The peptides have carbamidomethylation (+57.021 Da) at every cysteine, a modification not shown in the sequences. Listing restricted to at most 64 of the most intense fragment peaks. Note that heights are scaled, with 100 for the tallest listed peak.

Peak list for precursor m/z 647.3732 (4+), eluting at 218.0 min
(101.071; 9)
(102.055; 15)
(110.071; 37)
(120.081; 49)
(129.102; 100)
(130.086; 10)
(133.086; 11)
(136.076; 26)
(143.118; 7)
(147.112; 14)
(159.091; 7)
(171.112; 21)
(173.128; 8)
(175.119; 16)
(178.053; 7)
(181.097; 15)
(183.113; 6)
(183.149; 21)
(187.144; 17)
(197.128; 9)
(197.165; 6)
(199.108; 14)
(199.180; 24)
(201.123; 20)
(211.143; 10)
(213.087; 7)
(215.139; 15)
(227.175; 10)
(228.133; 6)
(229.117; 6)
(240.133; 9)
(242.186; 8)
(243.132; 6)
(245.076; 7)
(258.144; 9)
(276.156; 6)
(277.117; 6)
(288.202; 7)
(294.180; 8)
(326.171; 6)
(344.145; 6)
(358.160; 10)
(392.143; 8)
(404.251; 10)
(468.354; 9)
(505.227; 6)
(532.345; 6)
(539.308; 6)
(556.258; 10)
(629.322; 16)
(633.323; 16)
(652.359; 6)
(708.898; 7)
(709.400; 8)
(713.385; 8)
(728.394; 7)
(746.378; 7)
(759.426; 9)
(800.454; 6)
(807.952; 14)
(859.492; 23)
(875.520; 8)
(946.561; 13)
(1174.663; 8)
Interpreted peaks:
147.11 → y1 +K
276.16 → y2 +E
404.25 → y3 +K
532.35 → y4 +K
875.52 → y7 +ETL
946.56 → y8 +A
1174.66 → y10 +DL
652.36 → y11++ +E
708.90 → y12++ +L
759.43 → y13++ +T
807.95 → y14++ +P
227.18 → b2 +LI
468.35 → b4 +KI
859.49 → b7 +FED
129.10 → y1-H2O
130.09 → y1-NH3
258.14 → y2-H2O
199.18 → a2
326.17 → internal-DIP
358.16 → internal-EDI
392.14 → internal-FED
505.23 → internal-IFED
556.26 → internal-PTLED
102.06 → E immonium
120.08 → F immonium
709.40 → y12++ isotope
Candidate: LIKIFEDIPTLEDLAETLKKEK - 0.99
Modified residues: none
Mass error: +2.7 ppm
Protein: Gamma-interferon-inducible protein 16 (IFI16, Q16666)
Order not fixed by the main ion series: K3-I4, F5-D7, D13-L14, E16-L18

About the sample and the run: Organism of origin: Homo sapiens. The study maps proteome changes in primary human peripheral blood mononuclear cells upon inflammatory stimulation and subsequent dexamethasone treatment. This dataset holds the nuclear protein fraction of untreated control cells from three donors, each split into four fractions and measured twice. Sample conditions: material: peripheral blood mononuclear cells; treatment: untreated control; extract: nuclear proteins; method: Q Exactive LC-MS/MS. Peptides were generated by digestion with trypsin. Fragmentation mode: HCD.